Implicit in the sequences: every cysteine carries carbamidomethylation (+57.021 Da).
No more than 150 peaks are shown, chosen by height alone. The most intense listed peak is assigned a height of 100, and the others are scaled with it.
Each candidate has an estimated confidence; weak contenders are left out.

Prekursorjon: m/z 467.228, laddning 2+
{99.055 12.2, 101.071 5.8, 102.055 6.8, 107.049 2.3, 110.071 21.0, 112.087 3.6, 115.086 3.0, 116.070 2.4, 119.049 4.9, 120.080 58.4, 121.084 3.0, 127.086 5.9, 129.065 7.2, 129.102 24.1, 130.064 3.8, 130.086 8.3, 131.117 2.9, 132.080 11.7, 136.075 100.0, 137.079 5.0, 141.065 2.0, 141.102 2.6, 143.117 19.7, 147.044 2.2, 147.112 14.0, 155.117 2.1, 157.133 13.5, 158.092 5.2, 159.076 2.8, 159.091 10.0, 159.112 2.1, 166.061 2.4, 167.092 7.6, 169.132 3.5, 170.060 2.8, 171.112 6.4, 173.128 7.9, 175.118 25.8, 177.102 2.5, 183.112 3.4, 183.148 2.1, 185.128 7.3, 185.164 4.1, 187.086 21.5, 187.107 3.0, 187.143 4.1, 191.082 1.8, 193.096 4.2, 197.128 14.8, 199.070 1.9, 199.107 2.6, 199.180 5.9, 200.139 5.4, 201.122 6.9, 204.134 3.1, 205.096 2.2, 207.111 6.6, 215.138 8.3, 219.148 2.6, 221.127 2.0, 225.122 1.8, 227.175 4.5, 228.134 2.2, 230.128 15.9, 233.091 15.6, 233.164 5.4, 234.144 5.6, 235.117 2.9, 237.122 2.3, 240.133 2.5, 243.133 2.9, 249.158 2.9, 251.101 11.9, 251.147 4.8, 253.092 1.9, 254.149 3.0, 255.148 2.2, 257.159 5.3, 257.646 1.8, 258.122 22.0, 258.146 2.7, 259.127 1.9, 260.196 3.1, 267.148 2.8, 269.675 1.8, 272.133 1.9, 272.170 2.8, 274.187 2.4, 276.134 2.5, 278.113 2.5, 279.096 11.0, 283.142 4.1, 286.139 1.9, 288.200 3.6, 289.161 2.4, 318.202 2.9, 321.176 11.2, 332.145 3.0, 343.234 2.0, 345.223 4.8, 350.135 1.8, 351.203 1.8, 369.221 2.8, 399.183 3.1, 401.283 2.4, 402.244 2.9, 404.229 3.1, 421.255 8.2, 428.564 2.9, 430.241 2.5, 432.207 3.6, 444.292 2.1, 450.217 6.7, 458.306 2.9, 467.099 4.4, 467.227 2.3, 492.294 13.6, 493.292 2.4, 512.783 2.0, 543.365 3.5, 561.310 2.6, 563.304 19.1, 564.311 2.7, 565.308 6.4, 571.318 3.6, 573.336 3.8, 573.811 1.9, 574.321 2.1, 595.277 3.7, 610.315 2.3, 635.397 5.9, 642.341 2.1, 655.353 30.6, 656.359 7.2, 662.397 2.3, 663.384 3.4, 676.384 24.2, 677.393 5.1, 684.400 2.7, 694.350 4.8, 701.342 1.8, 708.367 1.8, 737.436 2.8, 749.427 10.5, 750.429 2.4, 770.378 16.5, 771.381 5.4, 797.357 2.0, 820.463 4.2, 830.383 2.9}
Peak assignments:
175.118 y1 +R
274.187 y2 +V
421.255 y3 +F
492.294 y4 +A
655.353 y5 +Y
770.378 y6 +D
279.096 b2 +YD
158.092 y1-NH3
257.159 y2-NH3
404.229 y3-NH3
251.101 a2
467.227 p++
350.135 internal DYA
112.087 immonium R-NH3
120.080 immonium F
136.075 immonium Y
121.084 immonium F 13C
137.079 immonium Y 13C
656.359 y5 13C
771.381 y6 13C
Putative peptide: YDYAFVR
How sure: 99%
Also possible: nothing close
Molecular formula: C45H60N10O12
Matched intensity: 32%
Bond coverage: 6 of 6
Protein match: NadR/Ttd14 AAA domain-containing protein (PTTT1_LOCUS15713, A0A8J9X285)
Position in protein: 266-272
Protein's organism: Phaeodactylum tricornutum
Observed mass: 932.441 Da

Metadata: The sample under study is from Phaeodactylum tricornutum. Sample conditions: material: cells. Digestion protease: trypsin. The measurements were made on Q Exactive Plus.